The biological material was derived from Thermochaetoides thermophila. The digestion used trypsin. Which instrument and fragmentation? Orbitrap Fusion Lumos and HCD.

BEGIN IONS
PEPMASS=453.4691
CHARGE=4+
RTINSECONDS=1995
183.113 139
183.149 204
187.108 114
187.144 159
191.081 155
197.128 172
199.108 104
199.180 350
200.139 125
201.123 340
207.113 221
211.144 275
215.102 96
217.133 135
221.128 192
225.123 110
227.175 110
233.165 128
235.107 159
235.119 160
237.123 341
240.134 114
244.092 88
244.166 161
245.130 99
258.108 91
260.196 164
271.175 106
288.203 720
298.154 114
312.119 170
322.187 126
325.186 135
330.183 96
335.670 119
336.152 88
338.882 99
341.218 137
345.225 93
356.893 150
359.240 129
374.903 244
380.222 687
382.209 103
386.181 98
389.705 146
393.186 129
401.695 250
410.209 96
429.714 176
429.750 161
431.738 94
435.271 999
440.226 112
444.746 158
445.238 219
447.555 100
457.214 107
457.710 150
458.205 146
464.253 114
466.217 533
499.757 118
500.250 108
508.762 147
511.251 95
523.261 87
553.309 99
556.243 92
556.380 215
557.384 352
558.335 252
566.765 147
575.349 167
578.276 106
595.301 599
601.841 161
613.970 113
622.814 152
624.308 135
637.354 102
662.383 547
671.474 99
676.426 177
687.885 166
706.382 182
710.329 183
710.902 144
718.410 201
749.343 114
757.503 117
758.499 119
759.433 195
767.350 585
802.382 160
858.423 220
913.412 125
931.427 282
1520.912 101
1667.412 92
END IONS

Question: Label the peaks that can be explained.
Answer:
y(2) 288.203
y(3) 435.271
y(4) 595.301
y(4)++ 298.154
y(5) 710.329
y(6) 767.350
b(4) 440.226
b(7) 802.382
b(7)++ 401.695
b(8) 931.427
b(8)++ 466.217
y(2)-NH3 271.175
y(4)-NH3 578.276
y(6)-H2O 749.343
b(2)-NH3 199.108
b(5)-H2O 523.261
b(6)-H2O++ 335.670
b(7)-NH3++ 393.186
b(8)-H2O 913.412
b(8)-H2O++ 457.214
HTF internal 386.181

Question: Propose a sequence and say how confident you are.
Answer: SKSHTFNEIGDC[+57.0215]FIR (99%)

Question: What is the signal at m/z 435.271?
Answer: Ion: y(3). m/z: 435.271. Corresponds to the last 3 residues (FIR), charge 1+.

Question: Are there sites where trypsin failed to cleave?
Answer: 1, located after K2.

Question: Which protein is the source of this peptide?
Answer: Putative lipid-binding protein (CTHT_0056130, G0SC68, Chaetomium thermophilum), residues 998 to 1012.

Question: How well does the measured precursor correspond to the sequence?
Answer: The calculated value is m/z 453.4690, and the resulting error is +0.3 ppm.